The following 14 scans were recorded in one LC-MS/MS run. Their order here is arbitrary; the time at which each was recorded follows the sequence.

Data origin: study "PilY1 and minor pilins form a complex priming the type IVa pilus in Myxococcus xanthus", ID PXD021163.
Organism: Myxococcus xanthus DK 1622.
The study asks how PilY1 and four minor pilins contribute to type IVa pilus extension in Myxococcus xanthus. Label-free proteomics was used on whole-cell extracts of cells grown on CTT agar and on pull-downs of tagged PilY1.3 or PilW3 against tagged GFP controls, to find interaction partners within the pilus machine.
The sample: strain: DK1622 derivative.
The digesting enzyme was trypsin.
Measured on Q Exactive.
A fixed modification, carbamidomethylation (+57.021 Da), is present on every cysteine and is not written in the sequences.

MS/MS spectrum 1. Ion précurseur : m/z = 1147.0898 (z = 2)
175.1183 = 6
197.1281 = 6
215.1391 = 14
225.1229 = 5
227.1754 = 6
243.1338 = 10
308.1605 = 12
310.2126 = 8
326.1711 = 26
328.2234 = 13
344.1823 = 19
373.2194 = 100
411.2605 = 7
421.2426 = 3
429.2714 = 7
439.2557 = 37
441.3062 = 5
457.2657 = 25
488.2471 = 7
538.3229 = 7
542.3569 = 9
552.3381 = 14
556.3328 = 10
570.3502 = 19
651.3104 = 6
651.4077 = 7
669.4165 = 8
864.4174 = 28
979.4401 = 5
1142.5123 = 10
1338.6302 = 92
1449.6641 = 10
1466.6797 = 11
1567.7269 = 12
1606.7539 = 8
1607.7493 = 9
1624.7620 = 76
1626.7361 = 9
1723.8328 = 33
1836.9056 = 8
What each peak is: 175.1183 y1, 197.1281 int(PV), 215.1391 a2, 225.1229 b2-H2O, 227.1754 int(LL), 243.1338 b2, 310.2126 int(LTL-H2O), 326.1711 b3-H2O, 328.2234 int(LTL), 344.1823 b3, 373.2194 y3, 429.2714 a4, 439.2557 b4-H2O, 441.3062 int(LTLL), 457.2657 b4, 488.2471 y4, 542.3569 a5, 552.3381 b5-H2O, 570.3502 b5, 651.3104 y5, 651.4077 b6-H2O, 669.4165 b6, 864.4174 y7, 979.4401 y8, 1142.5123 y9, 1338.6302 y11, 1449.6641 y12-NH3, 1466.6797 y12, 1567.7269 y13, 1606.7539 y14-H2O, 1607.7493 y14-NH3, 1624.7620 y14, 1723.8328 y15, 1836.9056 y16
First choice: ELTLLVGTQPVYDNVYDPTR 0.99
RT (min): 56.3

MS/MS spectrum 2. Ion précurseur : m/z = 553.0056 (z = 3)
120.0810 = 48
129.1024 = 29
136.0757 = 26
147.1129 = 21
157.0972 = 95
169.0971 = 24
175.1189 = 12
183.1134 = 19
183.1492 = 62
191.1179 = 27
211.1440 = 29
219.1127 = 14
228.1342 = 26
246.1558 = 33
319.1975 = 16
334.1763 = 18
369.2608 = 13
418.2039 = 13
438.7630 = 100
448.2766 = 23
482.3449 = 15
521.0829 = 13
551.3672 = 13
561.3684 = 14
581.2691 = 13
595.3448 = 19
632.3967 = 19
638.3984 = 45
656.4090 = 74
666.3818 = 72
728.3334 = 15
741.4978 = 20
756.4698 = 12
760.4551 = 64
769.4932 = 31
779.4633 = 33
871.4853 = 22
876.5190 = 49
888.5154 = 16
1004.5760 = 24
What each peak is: 120.0810 b2-NH3++, 129.1024 y1-H2O, 147.1129 y1, 369.2608 b3, 448.2766 y4, 482.3449 b4, 551.3672 b5-H2O, 632.3967 y6, 638.3984 b6-H2O, 656.4090 b6, 741.4978 a7, 760.4551 y8, 769.4932 b7, 871.4853 y9-NH3, 888.5154 y9
First choice: RVLLSSLQGAAITTVK 0.99
RT (min): 40.0

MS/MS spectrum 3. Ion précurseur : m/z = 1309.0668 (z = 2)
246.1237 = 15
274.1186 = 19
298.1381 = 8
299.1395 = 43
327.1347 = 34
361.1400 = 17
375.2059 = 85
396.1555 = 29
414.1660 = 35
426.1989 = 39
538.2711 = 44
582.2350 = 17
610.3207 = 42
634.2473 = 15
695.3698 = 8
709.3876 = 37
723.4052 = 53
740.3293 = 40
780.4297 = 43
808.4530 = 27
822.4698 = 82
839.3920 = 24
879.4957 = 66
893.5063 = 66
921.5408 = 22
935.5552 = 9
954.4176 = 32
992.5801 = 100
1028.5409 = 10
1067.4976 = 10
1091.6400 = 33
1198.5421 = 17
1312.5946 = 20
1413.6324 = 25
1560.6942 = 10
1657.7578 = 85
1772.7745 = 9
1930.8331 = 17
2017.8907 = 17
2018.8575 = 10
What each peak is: 246.1237 int(SW-CO), 274.1186 int(SW), 299.1395 a2, 327.1347 b2, 375.2059 y3, 396.1555 b3-H2O, 414.1660 b3, 538.2711 y4, 582.2350 b4-H2O, 740.3293 y6, 839.3920 y7, 954.4176 y8, 1067.4976 y9, 1198.5421 y10, 1312.5946 y11, 1413.6324 y12, 1560.6942 y13, 1657.7578 y14, 1772.7745 y15, 1930.8331 y17, 2017.8907 y18
First choice: YYSWSGTDPFTNMLDVSDYPMK 0.99
RT (min): 67.3

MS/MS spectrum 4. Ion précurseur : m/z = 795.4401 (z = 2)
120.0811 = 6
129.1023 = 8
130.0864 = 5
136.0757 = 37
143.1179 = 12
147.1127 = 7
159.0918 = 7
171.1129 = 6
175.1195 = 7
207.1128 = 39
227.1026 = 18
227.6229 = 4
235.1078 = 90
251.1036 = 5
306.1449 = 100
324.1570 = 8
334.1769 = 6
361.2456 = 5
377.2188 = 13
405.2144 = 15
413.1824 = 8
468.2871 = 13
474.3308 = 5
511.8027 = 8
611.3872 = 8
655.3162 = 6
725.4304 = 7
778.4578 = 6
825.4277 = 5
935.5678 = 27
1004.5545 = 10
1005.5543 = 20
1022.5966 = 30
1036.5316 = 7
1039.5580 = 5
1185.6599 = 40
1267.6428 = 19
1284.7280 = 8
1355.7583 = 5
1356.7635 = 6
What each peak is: 129.1023 y1-H2O, 130.0864 y1-NH3, 136.0757 Imm-Y, 143.1179 int(AV-CO), 147.1127 y1, 171.1129 int(AV), 207.1128 a2, 235.1078 b2, 251.1036 int(YS), 306.1449 b3, 334.1769 int(YAV), 361.2456 y3, 377.2188 a4, 405.2144 b4, 468.2871 y8++, 474.3308 y4, 511.8027 y9++, 611.3872 y5, 725.4304 y6, 935.5678 y8, 1022.5966 y9, 1185.6599 y10, 1284.7280 y11, 1355.7583 y12, 1356.7635 y12 isotope
First choice: AYAVYSPINHLTLK 0.99
RT (min): 41.0

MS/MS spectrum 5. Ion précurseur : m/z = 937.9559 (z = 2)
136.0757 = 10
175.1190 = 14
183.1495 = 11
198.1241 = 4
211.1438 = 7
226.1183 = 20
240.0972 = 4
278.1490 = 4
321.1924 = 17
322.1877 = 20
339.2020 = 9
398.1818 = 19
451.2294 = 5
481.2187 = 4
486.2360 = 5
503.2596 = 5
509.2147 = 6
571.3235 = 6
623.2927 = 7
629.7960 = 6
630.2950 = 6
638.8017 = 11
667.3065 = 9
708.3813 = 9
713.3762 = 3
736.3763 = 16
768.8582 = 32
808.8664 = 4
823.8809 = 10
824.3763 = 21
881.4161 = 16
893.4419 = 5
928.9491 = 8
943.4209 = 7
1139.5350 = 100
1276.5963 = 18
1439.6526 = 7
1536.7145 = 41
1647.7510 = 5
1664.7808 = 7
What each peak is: 136.0757 Imm-Y, 175.1190 y1, 183.1495 a2, 198.1241 int(PQ-CO), 211.1438 b2, 226.1183 int(PQ), 321.1924 b3-H2O, 322.1877 y2, 339.2020 b3, 398.1818 int(PYH), 451.2294 y3, 486.2360 int(PQPY), 623.2927 int(PQPYH), 629.7960 y10-H2O++, 630.2950 y10-NH3++, 638.8017 y10++, 667.3065 y5, 708.3813 a6, 736.3763 b6, 768.8582 y12++, 823.8809 y13-H2O++, 824.3763 y13-NH3++, 881.4161 y14++, 928.9491 precursor-H2O++, 943.4209 y7, 1139.5350 y9, 1276.5963 y10, 1439.6526 y11, 1536.7145 y12, 1647.7510 y13-NH3, 1664.7808 y13
First choice: LPQPYHPVFESEEFR 0.99
RT (min): 38.7

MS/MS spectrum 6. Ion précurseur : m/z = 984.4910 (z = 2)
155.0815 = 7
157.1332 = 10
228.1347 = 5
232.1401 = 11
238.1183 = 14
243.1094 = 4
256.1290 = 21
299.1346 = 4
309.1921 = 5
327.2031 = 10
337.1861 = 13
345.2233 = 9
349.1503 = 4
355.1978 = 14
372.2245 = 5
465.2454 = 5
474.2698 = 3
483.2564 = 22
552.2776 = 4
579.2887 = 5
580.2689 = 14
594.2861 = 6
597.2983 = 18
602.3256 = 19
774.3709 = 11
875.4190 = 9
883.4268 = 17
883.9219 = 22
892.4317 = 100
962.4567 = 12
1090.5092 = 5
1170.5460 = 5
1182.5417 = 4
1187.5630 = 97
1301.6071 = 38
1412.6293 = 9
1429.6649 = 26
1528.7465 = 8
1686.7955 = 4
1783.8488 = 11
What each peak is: 155.0815 int(PG), 157.1332 a2, 228.1347 int(VQ), 232.1401 y2, 238.1183 int(PGT-H2O), 243.1094 int(QN), 256.1290 int(PGT), 345.2233 y3, 355.1978 int(PGTV), 474.2698 y4, 483.2564 int(PGTVQ), 594.2861 y11++, 597.2983 int(PGTVQN), 602.3256 y5, 774.3709 y7, 875.4190 y8, 883.4268 y17-H2O++, 883.9219 y17-NH3++, 892.4317 y17++, 962.4567 y9, 1090.5092 y10, 1170.5460 y11-NH3, 1187.5630 y11, 1301.6071 y12, 1412.6293 y13-NH3, 1429.6649 y13, 1528.7465 y14, 1686.7955 y16, 1783.8488 y17
First choice: AIPGTVQNPQSTGDQELGR 0.99
RT (min): 24.1

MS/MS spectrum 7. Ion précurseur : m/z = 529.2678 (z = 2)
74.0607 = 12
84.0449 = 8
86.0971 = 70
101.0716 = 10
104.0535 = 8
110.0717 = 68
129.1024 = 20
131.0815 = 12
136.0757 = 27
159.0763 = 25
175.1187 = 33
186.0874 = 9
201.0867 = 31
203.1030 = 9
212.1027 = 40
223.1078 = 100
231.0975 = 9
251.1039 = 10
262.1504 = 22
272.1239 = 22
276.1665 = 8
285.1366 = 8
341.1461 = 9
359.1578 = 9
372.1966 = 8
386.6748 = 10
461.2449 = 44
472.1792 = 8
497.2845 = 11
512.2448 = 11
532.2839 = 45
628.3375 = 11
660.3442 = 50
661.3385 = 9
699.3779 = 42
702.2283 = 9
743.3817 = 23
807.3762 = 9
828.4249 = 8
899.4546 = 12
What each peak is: 84.0449 Imm-E-H2O, 101.0716 Imm-Q, 131.0815 a2, 159.0763 b2, 175.1187 y1, 212.1027 b3-H2O, 272.1239 int(AEA), 341.1461 b4-H2O, 359.1578 b4, 512.2448 y4-NH3, 628.3375 y5, 699.3779 y6, 828.4249 y7, 899.4546 y8
First choice: ASAEAVPQER 0.99
Likely interfering peptide: SYM[Oxidation]QAANTR, 2+, precursor 529.24. Ions: 251.1039 b2, 276.1665 y2, 461.2449 y4, 532.2839 y5, 660.3442 y6, 807.3762 y7
RT (min): 7.9

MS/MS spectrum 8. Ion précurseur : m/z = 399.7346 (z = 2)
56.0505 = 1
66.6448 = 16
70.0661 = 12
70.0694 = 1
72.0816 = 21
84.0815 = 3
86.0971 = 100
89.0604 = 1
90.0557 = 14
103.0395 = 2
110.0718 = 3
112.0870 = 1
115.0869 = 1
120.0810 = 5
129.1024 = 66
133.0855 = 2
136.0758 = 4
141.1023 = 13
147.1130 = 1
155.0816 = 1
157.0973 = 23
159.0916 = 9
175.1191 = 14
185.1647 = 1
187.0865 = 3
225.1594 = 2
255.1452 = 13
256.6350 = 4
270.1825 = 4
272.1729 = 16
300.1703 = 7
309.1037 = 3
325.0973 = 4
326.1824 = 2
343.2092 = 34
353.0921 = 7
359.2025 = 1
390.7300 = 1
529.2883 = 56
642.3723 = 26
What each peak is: 70.0661 Imm-P, 72.0816 Imm-V, 86.0971 Imm-L/I, 112.0870 Imm-R-NH3, 129.1024 a2, 157.0973 b2, 159.0916 Imm-W, 175.1191 y1, 255.1452 y2-NH3, 256.6350 y4-NH3++, 270.1825 b3, 272.1729 y2, 300.1703 int(LW), 326.1824 y3-NH3, 343.2092 y3, 390.7300 precursor-H2O++, 529.2883 y4, 642.3723 y5
First choice: GVLWAPR 0.99
RT (min): 33.1

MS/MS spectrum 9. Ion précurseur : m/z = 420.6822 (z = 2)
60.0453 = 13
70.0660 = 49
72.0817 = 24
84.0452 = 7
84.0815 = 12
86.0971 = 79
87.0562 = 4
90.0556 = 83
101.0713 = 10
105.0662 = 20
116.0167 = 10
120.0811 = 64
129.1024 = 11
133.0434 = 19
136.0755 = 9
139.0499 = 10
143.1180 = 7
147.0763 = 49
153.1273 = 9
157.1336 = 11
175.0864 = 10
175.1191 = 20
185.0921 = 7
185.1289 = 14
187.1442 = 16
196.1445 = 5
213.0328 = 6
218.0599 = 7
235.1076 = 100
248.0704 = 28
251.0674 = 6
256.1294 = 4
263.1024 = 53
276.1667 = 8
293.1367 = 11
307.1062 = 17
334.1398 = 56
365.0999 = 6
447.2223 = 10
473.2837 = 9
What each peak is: 60.0453 Imm-S, 86.0971 Imm-L/I, 90.0556 y1, 120.0811 Imm-F, 133.0434 Imm-C(cam), 147.0763 y2, 157.1336 int(AL-CO), 185.1289 int(AL), 218.0599 int(CG), 235.1076 a2, 248.0704 int(SC), 263.1024 b2, 307.1062 y3, 334.1398 b3, 447.2223 b4
First choice: DFALSCGA 0.99
RT (min): 32.8

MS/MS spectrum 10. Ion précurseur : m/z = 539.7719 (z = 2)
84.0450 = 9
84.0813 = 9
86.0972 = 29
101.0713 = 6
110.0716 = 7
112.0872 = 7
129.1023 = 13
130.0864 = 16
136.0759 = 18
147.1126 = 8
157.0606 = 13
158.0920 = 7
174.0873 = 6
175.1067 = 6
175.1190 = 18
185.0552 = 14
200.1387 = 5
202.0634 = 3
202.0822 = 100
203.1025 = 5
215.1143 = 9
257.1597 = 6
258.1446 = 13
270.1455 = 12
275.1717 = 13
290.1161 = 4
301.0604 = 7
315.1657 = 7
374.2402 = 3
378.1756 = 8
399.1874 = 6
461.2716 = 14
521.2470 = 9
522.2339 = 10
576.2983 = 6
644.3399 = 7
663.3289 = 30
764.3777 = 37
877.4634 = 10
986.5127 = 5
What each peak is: 84.0450 Imm-Q-NH3, 84.0813 Imm-K-NH3, 86.0972 Imm-L/I, 101.0713 Imm-Q, 129.1023 y1-H2O, 130.0864 y1-NH3, 147.1126 y1, 174.0873 a2, 185.0552 b2-NH3, 202.0822 b2, 257.1597 y2-H2O, 258.1446 y2-NH3, 275.1717 y2, 315.1657 b3, 374.2402 y3, 399.1874 b4-NH3, 461.2716 y4, 576.2983 y5, 663.3289 y6, 764.3777 y7, 877.4634 y8
First choice: SNITSDSVQK 0.99
RT (min): 7.4

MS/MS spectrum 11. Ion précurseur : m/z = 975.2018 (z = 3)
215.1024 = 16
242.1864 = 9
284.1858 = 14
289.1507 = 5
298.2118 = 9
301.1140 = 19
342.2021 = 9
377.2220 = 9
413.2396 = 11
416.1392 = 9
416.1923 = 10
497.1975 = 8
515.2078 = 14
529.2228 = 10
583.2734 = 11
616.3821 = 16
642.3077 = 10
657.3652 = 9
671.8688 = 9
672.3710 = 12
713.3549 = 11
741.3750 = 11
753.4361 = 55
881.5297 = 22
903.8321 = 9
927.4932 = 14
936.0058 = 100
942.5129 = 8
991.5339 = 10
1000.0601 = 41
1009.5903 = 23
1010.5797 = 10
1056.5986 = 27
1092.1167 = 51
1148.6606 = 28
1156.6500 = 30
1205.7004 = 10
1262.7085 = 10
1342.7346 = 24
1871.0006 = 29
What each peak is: 215.1024 b2, 242.1864 int(LK), 298.2118 int(LLA), 301.1140 int(DGQ), 342.2021 int(DLL), 377.2220 y6++, 413.2396 int(DLLA), 416.1392 int(DGQD), 416.1923 int(PGFN), 497.1975 b5-H2O, 515.2078 b5, 616.3821 y5, 671.8688 y10++, 672.3710 y10++ isotope, 741.3750 b7, 753.4361 y6, 881.5297 y7, 903.8321 y23+++, 927.4932 y15-NH3++, 936.0058 y15++, 991.5339 y16-NH3++, 1000.0601 y16++, 1009.5903 y8, 1056.5986 y17++, 1092.1167 y18++, 1148.6606 y19++, 1156.6500 y9, 1262.7085 y21++, 1342.7346 y10, 1871.0006 y15
First choice: VDGQDLLALKPGFNIWFQKHTLNLR 0.99
RT (min): 58.2

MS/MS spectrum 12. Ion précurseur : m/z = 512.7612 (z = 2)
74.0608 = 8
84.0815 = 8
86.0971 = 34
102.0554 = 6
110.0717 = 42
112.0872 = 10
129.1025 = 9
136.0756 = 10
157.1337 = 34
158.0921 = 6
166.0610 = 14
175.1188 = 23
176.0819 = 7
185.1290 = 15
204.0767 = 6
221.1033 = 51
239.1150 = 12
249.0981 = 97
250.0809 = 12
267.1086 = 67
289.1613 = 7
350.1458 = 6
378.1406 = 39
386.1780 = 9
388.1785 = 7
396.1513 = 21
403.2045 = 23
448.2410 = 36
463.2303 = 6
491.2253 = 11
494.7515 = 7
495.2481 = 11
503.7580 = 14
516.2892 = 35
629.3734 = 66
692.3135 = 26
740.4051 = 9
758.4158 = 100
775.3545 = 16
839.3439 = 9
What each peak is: 86.0971 Imm-L/I, 102.0554 a1, 110.0717 Imm-H, 112.0872 Imm-R-NH3, 158.0921 y1-NH3, 175.1188 y1, 239.1150 a2, 249.0981 b2-H2O, 267.1086 b2, 289.1613 y2, 378.1406 b3-H2O, 386.1780 y3-NH3, 396.1513 b3, 403.2045 y3, 448.2410 y7++, 491.2253 b4-H2O, 503.7580 precursor-H2O++, 516.2892 y4, 629.3734 y5, 740.4051 y6-H2O, 758.4158 y6
First choice: EHELINNR 0.99
RT (min): 7.4

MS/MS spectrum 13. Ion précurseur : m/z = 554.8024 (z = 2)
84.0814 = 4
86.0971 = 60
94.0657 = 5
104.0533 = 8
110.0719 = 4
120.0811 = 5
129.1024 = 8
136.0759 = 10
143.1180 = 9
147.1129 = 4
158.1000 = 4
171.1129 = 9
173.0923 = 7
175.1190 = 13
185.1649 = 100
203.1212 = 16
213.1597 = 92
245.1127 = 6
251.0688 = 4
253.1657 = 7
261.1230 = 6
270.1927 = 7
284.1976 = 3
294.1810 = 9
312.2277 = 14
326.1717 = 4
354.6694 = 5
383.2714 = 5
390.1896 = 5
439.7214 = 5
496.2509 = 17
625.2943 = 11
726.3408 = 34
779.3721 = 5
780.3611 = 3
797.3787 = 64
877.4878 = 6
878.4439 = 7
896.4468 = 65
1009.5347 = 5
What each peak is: 86.0971 Imm-L/I, 136.0759 Imm-Y, 143.1180 int(VA-CO), 171.1129 int(VA), 173.0923 int(AT), 175.1190 y1, 185.1649 a2, 213.1597 b2, 284.1976 int(LVA), 312.2277 b3, 354.6694 y6-H2O++, 390.1896 y7-H2O++, 439.7214 y8-H2O++, 496.2509 y4, 625.2943 y5, 726.3408 y6, 779.3721 y7-H2O, 797.3787 y7, 878.4439 y8-H2O, 896.4468 y8, 1009.5347 y9
First choice: VLVATETGYR 0.99
RT (min): 21.4

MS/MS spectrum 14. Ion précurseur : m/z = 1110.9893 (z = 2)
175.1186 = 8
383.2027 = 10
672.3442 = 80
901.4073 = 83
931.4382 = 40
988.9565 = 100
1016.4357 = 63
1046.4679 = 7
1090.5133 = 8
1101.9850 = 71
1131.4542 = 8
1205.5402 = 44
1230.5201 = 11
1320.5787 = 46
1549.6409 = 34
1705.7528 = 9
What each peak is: 175.1186 y1, 383.2027 y3-NH3, 672.3442 y6, 901.4073 y9, 931.4382 y17++, 988.9565 y18++, 1016.4357 y10, 1046.4679 y19++, 1090.5133 b9, 1101.9850 precursor-H2O++, 1131.4542 y11, 1205.5402 b10, 1230.5201 y12, 1320.5787 b11, 1549.6409 b14, 1705.7528 y16
First choice: EDDRNVYVVDDGGDANSPQR 0.99
RT (min): 17.4